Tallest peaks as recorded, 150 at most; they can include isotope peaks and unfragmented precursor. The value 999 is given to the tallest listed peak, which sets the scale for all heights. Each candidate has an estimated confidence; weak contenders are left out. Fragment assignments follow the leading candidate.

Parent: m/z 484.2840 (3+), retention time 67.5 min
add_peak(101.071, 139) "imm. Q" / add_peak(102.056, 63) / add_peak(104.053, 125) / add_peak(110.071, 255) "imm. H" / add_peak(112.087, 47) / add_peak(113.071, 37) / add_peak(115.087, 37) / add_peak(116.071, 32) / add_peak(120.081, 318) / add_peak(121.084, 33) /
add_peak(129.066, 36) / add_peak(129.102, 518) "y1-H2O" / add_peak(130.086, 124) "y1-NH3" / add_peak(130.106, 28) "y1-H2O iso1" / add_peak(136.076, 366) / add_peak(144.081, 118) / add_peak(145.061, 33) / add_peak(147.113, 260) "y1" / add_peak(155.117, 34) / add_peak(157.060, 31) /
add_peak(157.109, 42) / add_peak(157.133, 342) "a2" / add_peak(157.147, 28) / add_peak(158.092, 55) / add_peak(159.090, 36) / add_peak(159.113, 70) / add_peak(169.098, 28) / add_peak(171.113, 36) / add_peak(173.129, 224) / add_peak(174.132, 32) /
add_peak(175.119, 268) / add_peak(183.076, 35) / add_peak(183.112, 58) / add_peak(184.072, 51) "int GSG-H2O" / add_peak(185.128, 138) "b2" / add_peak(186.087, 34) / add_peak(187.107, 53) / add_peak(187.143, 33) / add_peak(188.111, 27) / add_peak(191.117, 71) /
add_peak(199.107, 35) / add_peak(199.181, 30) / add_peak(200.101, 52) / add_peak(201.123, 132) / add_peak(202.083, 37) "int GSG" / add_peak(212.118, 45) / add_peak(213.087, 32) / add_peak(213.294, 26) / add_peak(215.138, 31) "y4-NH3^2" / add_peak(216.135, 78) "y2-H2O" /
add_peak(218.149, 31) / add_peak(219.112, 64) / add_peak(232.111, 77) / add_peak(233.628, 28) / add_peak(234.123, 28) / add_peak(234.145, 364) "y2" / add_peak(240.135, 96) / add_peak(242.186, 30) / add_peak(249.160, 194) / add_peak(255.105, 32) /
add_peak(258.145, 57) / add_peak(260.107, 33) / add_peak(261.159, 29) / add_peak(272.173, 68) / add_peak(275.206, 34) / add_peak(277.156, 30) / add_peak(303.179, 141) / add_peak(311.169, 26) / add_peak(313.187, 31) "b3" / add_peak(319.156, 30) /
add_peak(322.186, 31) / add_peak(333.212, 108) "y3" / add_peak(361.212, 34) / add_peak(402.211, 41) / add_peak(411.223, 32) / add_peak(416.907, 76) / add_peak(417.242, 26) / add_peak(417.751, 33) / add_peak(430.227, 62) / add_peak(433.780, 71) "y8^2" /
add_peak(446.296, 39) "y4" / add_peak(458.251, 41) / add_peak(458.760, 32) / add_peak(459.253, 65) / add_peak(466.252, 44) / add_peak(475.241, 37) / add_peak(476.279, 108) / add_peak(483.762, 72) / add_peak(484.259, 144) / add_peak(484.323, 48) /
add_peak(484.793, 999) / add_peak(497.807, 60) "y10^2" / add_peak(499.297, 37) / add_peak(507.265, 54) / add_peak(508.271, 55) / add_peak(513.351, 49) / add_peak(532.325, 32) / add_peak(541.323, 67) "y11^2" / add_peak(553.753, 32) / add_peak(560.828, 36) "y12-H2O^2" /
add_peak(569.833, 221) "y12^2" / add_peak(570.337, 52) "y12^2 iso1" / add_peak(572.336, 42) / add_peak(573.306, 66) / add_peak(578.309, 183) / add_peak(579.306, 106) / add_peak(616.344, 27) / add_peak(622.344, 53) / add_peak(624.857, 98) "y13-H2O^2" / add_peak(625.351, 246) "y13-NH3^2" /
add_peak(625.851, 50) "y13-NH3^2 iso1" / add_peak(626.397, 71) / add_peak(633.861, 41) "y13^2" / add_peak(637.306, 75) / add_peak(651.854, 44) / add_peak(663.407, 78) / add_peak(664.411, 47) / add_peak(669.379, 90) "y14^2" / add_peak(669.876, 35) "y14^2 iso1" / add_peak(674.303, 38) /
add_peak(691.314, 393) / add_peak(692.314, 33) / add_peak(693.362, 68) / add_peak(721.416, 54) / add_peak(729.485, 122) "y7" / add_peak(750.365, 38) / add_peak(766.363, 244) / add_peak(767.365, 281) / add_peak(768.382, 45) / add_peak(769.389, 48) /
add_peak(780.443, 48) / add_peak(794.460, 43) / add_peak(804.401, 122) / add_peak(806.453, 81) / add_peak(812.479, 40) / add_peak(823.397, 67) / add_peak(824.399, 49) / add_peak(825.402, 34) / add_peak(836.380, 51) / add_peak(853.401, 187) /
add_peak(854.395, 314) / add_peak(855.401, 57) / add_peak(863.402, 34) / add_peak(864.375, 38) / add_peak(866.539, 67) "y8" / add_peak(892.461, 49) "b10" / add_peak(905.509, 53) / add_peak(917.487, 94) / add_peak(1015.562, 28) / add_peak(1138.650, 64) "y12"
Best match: LAQGSGAHGLLIVSK
Probability correct: 0.99
Molecular formula: C64H111N19O19
Calculated mass: 1449.8304 Da
Precursor mass error: -0.1 ppm
Explained intensity: 29%
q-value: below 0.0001
Precursor neutral mass: 1449.830 Da
Probably co-isolated: LSGMANAFR (2+, m/z 483.74): y1 175.119, b2 201.123, b3 258.145, y2 322.186, y4 507.265, y7 766.363, y8 853.401

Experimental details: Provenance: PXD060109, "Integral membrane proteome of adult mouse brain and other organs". Organism: Mus musculus. Sample conditions: genotype: wild type; material: spleen; extract: integral membrane fraction (carbonate-extracted); time: adult. The sample was digested using trypsin.